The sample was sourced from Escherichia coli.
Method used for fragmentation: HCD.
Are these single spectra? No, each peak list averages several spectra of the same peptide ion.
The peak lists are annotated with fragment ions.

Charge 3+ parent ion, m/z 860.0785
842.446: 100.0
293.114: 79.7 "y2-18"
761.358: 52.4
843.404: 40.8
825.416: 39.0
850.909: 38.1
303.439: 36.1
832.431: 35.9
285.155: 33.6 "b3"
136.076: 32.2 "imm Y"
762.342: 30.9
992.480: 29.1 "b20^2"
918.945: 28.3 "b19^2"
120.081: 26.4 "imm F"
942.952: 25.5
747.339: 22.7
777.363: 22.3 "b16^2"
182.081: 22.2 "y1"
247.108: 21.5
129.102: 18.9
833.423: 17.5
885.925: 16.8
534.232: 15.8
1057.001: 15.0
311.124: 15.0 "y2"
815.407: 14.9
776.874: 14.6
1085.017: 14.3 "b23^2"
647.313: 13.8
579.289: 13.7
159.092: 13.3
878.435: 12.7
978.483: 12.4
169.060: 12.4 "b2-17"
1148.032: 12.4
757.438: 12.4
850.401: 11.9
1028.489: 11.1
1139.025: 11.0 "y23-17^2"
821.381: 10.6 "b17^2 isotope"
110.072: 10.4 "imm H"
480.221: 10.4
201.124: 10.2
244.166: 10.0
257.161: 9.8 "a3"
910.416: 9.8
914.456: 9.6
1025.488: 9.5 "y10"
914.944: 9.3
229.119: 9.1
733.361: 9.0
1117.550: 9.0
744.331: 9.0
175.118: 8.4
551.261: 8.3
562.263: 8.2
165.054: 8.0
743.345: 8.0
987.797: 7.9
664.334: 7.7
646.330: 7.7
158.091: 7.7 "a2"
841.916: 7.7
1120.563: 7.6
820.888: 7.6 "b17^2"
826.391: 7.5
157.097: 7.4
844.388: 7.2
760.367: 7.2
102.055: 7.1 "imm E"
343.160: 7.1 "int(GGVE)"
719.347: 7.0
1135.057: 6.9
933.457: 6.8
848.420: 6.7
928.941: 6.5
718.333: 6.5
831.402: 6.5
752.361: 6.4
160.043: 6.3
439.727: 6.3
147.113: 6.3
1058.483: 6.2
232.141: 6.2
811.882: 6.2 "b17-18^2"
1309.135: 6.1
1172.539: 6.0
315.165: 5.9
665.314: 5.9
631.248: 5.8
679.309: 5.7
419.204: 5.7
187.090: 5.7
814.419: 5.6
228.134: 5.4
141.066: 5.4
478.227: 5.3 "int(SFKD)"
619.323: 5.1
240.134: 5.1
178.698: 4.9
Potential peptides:
#1 ANVPGGASFKDHDTGVSPVFAGGVEY [90%]
Modified residues: none
Elemental formula: C115H168N30O38
Calculated mass: 2577.2136 Da
Matched intensity: 28%
Backbone bonds with an ion: 8 of 25
Order taken from the database: A1-V3, P4-V16, P18-V19, A21-G23